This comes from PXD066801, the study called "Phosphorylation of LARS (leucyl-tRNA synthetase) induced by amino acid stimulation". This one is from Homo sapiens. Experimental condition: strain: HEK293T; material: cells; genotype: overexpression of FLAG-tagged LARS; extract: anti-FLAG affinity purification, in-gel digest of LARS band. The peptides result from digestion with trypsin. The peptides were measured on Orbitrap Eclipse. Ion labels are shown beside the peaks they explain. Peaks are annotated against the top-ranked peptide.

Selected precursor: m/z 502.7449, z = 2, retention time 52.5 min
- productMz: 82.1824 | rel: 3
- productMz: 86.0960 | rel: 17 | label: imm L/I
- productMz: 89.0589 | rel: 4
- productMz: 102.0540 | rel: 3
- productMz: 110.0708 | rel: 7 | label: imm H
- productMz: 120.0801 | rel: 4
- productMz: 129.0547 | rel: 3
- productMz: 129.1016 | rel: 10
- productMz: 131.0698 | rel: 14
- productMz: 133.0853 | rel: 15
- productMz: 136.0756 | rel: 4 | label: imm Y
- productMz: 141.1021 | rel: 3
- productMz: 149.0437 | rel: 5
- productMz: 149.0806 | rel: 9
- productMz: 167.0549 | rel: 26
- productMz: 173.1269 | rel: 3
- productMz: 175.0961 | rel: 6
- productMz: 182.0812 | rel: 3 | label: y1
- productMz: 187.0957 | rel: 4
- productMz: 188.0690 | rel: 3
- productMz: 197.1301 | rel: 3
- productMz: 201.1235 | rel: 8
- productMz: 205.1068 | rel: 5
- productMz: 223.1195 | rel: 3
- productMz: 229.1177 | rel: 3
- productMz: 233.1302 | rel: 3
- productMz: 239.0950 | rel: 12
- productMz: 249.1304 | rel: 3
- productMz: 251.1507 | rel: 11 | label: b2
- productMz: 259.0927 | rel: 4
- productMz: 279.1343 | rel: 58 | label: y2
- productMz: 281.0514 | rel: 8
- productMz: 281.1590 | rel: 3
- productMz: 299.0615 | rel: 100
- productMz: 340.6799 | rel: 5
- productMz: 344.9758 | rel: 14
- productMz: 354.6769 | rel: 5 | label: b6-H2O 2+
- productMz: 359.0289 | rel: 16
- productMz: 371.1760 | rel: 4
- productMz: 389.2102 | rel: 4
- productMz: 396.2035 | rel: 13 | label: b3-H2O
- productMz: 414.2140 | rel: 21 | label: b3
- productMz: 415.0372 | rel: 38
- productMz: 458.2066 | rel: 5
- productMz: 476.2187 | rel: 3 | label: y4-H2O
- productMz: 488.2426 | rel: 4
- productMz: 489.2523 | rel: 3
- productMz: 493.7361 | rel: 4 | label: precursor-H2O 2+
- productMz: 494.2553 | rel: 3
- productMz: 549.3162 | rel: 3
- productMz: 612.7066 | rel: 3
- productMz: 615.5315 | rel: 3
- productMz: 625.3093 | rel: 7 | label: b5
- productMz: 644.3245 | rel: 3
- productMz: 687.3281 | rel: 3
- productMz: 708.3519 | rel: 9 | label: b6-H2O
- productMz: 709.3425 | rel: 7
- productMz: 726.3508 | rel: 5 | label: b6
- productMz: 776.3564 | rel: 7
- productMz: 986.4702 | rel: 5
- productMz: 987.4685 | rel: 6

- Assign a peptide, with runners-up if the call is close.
  - HLYPNTPY (98%)

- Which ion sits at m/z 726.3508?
  The signal at m/z 726.3508 corresponds to b6, namely the first 6 residues (HLYPNT), charge 1+.

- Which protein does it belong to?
  DNA repair nuclease/redox regulator APEX1 (APEX1, P27695), residues 255 to 262.

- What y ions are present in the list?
  y1 and y2.